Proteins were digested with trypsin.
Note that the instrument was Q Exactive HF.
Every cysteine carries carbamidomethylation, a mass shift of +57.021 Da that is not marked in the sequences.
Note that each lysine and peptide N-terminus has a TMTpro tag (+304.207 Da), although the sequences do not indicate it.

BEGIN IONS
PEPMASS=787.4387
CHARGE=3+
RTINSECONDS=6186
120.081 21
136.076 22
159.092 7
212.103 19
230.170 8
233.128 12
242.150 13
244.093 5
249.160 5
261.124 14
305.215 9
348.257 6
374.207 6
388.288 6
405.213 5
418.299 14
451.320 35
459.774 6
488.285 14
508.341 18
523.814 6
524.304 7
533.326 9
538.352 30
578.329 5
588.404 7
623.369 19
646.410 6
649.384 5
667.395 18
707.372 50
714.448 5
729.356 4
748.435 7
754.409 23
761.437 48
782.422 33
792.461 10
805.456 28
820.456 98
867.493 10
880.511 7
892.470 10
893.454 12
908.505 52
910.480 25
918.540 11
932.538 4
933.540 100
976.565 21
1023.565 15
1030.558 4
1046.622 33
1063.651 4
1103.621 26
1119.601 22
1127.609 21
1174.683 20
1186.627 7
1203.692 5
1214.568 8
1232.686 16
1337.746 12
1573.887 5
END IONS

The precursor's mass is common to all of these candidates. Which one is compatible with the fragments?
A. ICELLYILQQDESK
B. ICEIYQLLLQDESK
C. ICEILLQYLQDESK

ICEILLQYLQDESK (C).

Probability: 0.99
Peaks accounted for:
Y immonium	136.076
internal LQ	242.150
internal QD	244.093
tag ion	305.215
internal LQY	405.213
b1	418.299
y1	451.320
y2	538.352
b2	578.329
y3-H2O	649.384
y3	667.395
b3	707.372
y4	782.422
a4	792.461
b4	820.456
y5-H2O	892.470
y5-NH3	893.454
y5	910.480
b5	933.540
y6	1023.565
b6	1046.622
b7	1174.683
y7	1186.627
b8	1337.746